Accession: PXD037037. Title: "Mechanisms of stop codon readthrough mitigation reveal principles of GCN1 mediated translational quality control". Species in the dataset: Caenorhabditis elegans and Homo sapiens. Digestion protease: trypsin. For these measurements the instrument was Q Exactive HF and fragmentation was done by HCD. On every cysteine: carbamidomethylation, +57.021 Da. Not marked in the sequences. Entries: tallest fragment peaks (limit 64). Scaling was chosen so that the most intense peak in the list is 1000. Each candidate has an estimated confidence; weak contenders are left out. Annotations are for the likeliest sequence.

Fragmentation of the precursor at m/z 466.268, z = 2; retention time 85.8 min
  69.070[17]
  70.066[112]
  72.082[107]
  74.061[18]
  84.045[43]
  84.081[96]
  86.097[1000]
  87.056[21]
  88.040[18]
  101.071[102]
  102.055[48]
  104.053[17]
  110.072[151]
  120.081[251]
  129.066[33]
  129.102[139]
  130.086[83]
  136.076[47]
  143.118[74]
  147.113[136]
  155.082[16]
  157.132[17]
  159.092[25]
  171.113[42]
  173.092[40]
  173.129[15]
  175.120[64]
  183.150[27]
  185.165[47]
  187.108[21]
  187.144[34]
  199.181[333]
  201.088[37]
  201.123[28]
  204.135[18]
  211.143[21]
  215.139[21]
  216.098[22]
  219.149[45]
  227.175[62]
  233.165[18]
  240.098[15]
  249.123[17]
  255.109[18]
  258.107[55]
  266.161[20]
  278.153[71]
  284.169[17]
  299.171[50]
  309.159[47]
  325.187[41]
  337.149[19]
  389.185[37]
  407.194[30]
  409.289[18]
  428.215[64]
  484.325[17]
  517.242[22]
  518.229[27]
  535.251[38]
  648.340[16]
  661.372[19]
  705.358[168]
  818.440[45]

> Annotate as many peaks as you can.
y1 (147.113), y2 (278.153), y3 (407.194), y4 (535.251), y5 (648.340), y6 (705.358), y7 (818.440), b2 (227.175), y1-H2O (129.102), y1-NH3 (130.086), y3-H2O (389.185), y4-H2O (517.242), y4-NH3 (518.229), a2 (199.181), internal LG-CO (143.118), internal LG (171.113), internal QE-H2O (240.098), internal QE (258.107), internal GIQ (299.171), internal GIQE (428.215), immonium E-H2O (84.045), immonium K-NH3 (84.081), immonium L/I (86.097), immonium Q (101.071), immonium E (102.055), immonium M (104.053)

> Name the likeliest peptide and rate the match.
1) LLGIQEMK: 99%

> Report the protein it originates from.
Probable rRNA-processing protein EBP2 homolog (C18A3.3, Q09958, Caenorhabditis elegans), residues 179 to 186.

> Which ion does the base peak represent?
At m/z 86.097 the ion is immonium L/I, which denotes the immonium ion of leucine or isoleucine.